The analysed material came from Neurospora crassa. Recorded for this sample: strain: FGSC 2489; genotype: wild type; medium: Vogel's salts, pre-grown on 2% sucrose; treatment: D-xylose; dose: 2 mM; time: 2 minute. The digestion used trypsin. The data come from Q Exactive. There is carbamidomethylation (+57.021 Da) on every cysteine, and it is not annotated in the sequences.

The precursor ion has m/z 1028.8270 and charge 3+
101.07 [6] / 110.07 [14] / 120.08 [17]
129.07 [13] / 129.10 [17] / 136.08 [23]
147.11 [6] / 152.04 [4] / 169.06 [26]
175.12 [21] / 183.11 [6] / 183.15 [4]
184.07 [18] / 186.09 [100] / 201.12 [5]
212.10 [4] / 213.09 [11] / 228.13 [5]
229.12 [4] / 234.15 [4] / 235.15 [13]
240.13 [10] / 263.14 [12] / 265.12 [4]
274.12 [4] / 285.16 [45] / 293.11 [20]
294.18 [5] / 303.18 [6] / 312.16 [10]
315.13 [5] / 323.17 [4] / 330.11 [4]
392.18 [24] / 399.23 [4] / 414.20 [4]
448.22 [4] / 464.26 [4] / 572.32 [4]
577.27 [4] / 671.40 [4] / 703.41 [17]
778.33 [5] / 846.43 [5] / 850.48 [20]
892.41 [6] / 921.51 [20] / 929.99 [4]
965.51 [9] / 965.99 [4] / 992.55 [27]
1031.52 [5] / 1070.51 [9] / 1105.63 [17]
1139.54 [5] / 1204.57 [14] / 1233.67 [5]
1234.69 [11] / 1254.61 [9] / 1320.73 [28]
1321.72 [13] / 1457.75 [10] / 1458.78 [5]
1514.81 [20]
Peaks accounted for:
mz,ion
175.12,y1
303.18,y3
703.41,y7
850.48,y8
921.51,y9
992.55,y10
1105.63,y11
1234.69,y12
1321.72,y13
1458.78,y14
965.99,y19++
1031.52,y20++
1139.54,y22++
1254.61,y24++
186.09,b2
285.16,b3
448.22,b4
577.27,b5
399.23,y4-NH3
169.06,b2-NH3
129.07,internal GA
183.11,internal SL-H2O
201.12,internal SL
228.13,internal QV
229.12,internal EV
235.15,internal VY-CO
263.14,internal VY
265.12,internal YE-CO
274.12,internal CL
293.11,internal YE
392.18,internal VYE
101.07,immonium Q
110.07,immonium H
120.08,immonium F
136.08,immonium Y
What it could be:
#1 GQVYEVMSEMAACLGHSQ[Deamidated]LAAFSSLLGAR 0.60
#2 GQVYEVMSEMAACLGHSQLAAFSSLLGAR with an M+1 precursor 0.15
Deamidation and a 13C precursor both add about 1 Da.